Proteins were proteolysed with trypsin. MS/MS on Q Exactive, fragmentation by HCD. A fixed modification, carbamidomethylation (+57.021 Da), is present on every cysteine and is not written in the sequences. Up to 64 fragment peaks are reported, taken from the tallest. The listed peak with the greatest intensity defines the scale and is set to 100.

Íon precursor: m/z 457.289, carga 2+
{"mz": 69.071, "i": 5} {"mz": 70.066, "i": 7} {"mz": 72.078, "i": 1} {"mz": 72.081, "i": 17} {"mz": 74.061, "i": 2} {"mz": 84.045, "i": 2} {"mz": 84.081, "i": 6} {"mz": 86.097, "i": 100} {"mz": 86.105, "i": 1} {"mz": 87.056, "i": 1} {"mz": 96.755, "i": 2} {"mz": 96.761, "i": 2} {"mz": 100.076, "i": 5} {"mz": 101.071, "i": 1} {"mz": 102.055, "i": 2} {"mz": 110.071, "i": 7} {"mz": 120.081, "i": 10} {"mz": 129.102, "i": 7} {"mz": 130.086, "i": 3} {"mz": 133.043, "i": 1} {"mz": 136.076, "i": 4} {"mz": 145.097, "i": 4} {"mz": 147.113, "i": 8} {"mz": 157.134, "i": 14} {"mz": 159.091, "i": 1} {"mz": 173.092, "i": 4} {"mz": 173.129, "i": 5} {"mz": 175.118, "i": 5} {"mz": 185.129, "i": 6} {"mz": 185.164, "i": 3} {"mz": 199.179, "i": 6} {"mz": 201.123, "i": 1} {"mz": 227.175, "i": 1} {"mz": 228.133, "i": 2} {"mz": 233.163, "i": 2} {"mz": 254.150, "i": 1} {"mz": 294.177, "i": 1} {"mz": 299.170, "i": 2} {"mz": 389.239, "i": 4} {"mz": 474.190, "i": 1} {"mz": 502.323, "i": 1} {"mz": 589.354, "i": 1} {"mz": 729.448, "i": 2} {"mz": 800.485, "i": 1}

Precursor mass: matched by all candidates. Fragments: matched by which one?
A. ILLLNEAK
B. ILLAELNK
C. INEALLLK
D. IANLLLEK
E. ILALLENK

Result: D, IANLLLEK.

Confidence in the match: 0.99
Ion assignments: [(84.045, "imm(E-H2O)"), (84.081, "imm(K-NH3)"), (86.097, "imm(L/I)"), (87.056, "imm(N)"), (102.055, "imm(E)"), (129.102, "y1-H2O"), (130.086, "y1-NH3"), (147.113, "y1"), (157.134, "a2"), (185.129, "b2"), (199.179, "int LL-CO"), (227.175, "int LL"), (228.133, "int NL"), (299.170, "b3"), (389.239, "y3"), (502.323, "y4"), (729.448, "y6"), (800.485, "y7")]